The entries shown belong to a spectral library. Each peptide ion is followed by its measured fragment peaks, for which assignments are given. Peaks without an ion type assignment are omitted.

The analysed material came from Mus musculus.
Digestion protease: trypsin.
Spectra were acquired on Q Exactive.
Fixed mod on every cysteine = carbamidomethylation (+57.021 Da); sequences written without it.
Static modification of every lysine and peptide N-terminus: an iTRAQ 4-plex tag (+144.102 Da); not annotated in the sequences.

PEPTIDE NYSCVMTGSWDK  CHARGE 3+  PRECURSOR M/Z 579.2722
104.053;0.17 "Imm-M",133.043;0.09 "Imm-C(cam)",136.076;0.13 "Imm-Y",145.108;0.21 "whole tag",159.076;0.05 "int. TG"
159.092;0.23 "Imm-W",233.095;0.05 "int. MT",259.152;0.12 "b1",288.151;0.11 "y3-17^2",291.215;1.00 "y1"
406.242;0.45 "y2",422.216;0.14 "b2",491.237;0.19 "b3-18",509.247;0.19 "b3",592.322;0.27 "y3"
641.284;0.14 "a4",651.268;0.18 "b4-18",669.279;0.58 "b4",679.353;0.17 "y4",718.364;0.07 "y5-18"
736.375;0.29 "y5",740.353;0.09 "a5",768.347;0.43 "b5",819.413;0.07 "y6-18",837.423;0.28 "y6"
899.386;0.07 "b6",900.387;0.07 "b6+i",950.454;0.06 "y7-18",968.464;0.06 "y7"
Chance of being right: 99%

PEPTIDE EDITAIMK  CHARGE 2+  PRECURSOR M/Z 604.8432
104.053;0.13 "Imm-M",145.108;0.61 "whole tag",246.156;0.25 "a1",274.152;0.17 "b1",291.215;0.90 "y1"
389.179;1.00 "b2",422.255;0.73 "y2",474.269;0.15 "a3",502.264;0.26 "b3",535.339;0.24 "y3"
585.300;0.16 "b4-18",656.336;0.17 "b5-18",674.348;0.35 "b5",707.425;0.43 "y5",787.427;0.10 "b6"
820.510;0.14 "y6",935.536;0.16 "y7"
Chance of being right: 99%

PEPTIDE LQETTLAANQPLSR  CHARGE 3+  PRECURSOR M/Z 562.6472
145.108;0.43 "whole tag",158.092;0.11 "y1-17",175.119;0.42 "y1",230.198;0.18 "a1",258.193;0.49 "b1"
262.151;0.12 "y2",375.236;0.09 "y3",386.252;0.18 "b2",454.278;0.47 "y4-18",472.288;1.00 "y4"
515.295;0.31 "b3",583.321;0.32 "y5-17",598.333;0.27 "b4-18",600.346;0.20 "y5",616.341;0.20 "b4"
697.369;0.11 "y6-17",699.380;0.80 "b5-18",714.389;0.42 "y6",717.391;0.45 "b5",768.397;0.14 "y7-17"
785.426;0.45 "y7",812.465;0.26 "b6-18",830.477;0.13 "b6",839.435;0.13 "y8-17",901.513;0.12 "b7"
Chance of being right: 99%

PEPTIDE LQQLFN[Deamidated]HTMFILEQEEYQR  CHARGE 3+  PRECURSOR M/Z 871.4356
101.071;0.18 "Imm-Q",110.071;0.71 "Imm-H",120.081;0.54 "Imm-F",136.076;0.59 "Imm-Y",145.108;0.84 "whole tag"
158.092;0.18 "y1-17",175.119;1.00 "y1",258.193;0.36 "b1",386.251;0.32 "b2",513.779;0.42 "b7^2"
514.314;0.44 "b3",555.296;0.48 "b8-18^2",564.302;0.21 "b8^2",627.391;0.43 "b4",774.461;0.36 "b5"
852.385;0.33 "y6",889.492;0.30 "b6",981.423;0.32 "y7",1094.512;0.37 "y8",1207.593;0.22 "y9"
Chance of being right: 99%

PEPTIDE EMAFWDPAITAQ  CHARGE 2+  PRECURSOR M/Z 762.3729
102.055;0.04 "Imm-E",120.081;0.16 "Imm-F",129.066;0.06 "y1-18",130.050;0.30 "y1-17",141.102;0.06 "int. PA-28"
145.097;0.07 "int. TA-28",145.109;0.10 "whole tag",147.076;0.59 "y1",159.091;0.06 "Imm-W",169.097;0.19 "int. PA"
173.092;0.06 "int. TA",201.087;0.10 "y2-17",218.113;0.21 "y2",246.157;0.06 "a1",274.152;0.14 "b1"
282.181;0.04 "int. PAI",284.124;0.05 "int. DPA",302.113;0.05 "int. WD",319.160;0.04 "y3",405.192;0.22 "b2"
448.235;0.08 "a3",449.182;0.05 "int. FWD",476.230;0.62 "b3",595.303;0.19 "a4",623.298;0.65 "b4"
781.381;0.08 "a5",809.378;0.08 "b5",906.393;0.06 "b6-18",924.405;1.00 "b6",1021.457;0.05 "b7"
1092.496;0.11 "b8"
Chance of being right: 99%

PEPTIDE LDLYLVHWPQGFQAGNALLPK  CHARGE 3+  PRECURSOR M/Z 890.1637
101.071;0.06 "Imm-Q",110.071;0.58 "Imm-H",120.081;0.32 "Imm-F",136.076;0.21 "Imm-Y",145.108;0.24 "whole tag"
159.092;0.22 "Imm-W",183.149;0.12 "int. LP-28",211.144;0.09 "int. LP",226.118;0.14 "int. PQ",230.198;0.06 "a1"
243.108;0.06 "int. AGN",258.193;0.11 "b1",283.140;0.10 "int. PQG",291.215;0.67 "y1",324.145;0.06 "int. HW"
345.224;0.11 "a2",373.220;0.22 "b2",388.268;1.00 "y2",486.305;0.31 "b3",499.795;0.06 "b7^2"
501.352;0.09 "y3",558.268;0.07 "int. PQGFQ",621.373;0.18 "a4",649.368;0.60 "b4",734.460;0.07 "a5"
762.453;0.61 "b5",861.520;0.34 "b6",998.580;0.07 "b7"
Chance of being right: 99%